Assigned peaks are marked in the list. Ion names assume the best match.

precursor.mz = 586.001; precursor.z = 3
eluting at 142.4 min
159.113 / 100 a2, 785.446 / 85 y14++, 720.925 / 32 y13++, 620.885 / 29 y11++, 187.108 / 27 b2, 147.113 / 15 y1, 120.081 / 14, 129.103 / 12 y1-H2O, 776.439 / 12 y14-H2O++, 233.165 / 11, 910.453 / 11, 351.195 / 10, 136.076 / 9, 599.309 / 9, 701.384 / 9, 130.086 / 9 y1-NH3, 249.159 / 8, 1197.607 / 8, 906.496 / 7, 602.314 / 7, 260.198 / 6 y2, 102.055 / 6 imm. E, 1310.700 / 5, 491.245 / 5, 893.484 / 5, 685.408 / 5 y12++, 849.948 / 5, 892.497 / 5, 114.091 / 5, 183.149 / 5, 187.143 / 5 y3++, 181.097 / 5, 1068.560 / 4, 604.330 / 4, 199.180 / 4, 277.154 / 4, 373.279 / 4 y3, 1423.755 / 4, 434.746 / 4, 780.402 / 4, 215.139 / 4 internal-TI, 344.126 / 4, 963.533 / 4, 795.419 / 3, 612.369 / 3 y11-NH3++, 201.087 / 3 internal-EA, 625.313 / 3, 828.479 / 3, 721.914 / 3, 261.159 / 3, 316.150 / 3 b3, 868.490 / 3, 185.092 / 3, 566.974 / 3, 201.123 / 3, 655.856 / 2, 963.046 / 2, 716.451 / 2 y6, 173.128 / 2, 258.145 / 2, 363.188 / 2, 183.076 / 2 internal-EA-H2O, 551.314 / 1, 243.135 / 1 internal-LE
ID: SVEAEPRGTITLELLK, probability 0.99
Modified residues: none | Formula: C77H134N20O26 | Calculated monoisotopic mass: 1754.9778 Da | Intensity explained: 63% | Cleavages seen: 8 of 15 | Taxon: Homo sapiens | Neutral mass: 1754.981 Da | Order not fixed by the main ion series: S1-V2, P6-I10, T11-E13

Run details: Sample organism: Homo sapiens. The protein sample was treated with trypsin for digestion. Fragmentation | HCD.